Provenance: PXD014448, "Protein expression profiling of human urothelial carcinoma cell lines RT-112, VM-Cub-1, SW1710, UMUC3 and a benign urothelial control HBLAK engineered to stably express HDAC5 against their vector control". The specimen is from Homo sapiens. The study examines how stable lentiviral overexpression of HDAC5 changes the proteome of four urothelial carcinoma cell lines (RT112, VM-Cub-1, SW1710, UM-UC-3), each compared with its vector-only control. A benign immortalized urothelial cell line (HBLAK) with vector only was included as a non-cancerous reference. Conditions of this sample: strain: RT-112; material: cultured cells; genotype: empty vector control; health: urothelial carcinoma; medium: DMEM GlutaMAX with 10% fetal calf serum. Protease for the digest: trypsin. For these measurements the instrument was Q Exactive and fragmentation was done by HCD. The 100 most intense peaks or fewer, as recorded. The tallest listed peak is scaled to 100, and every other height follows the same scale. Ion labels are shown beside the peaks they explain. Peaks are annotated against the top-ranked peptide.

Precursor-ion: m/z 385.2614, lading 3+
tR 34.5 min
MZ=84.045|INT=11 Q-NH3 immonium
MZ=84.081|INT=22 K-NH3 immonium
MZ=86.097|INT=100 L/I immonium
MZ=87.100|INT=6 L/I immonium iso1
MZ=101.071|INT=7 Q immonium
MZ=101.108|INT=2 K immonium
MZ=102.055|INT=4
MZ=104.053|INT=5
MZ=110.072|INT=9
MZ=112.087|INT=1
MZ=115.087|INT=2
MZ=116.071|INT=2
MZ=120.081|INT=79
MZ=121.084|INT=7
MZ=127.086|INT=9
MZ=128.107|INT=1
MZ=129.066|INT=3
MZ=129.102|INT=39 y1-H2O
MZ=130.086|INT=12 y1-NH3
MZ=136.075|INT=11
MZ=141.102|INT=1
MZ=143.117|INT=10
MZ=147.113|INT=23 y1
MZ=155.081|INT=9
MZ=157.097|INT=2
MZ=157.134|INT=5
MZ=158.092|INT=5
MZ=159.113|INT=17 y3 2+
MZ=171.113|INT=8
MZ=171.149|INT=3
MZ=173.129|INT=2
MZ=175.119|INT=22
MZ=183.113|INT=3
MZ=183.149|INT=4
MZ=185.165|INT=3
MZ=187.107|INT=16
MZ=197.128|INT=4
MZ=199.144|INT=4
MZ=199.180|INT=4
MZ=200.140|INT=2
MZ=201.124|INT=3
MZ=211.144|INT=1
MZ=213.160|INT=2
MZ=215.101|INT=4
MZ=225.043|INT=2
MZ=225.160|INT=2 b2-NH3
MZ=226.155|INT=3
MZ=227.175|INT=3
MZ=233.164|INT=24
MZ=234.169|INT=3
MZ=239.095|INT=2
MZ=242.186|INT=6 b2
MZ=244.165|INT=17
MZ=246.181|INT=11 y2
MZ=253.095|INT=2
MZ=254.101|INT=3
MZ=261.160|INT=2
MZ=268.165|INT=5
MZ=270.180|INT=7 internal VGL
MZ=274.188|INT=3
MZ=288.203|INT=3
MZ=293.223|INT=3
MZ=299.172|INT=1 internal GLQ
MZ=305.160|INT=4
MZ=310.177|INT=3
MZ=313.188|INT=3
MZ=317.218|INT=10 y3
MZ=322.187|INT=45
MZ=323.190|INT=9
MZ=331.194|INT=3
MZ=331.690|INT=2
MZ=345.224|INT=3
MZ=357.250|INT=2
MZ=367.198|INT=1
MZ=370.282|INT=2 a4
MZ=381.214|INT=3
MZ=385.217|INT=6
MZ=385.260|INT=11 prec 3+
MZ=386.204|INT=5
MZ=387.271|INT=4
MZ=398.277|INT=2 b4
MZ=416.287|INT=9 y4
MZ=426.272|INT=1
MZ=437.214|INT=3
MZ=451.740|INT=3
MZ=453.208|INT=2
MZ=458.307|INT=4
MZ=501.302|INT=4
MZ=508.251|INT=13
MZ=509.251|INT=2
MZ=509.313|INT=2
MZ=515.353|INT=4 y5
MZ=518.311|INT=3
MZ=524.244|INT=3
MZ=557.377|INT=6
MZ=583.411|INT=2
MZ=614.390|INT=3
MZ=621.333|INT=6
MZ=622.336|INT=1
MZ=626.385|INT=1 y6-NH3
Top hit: LKVGLQVVAVK (prob. 0.99)
Molecular formula: C54H100N14O13 | Precursor mass error: +2.5 ppm | Explained intensity: 39% | Protein's organism: Homo sapiens | Neutral mass: 1152.762 Da | Residues the ladder does not order: L1-K2, V3-G4, L5-Q6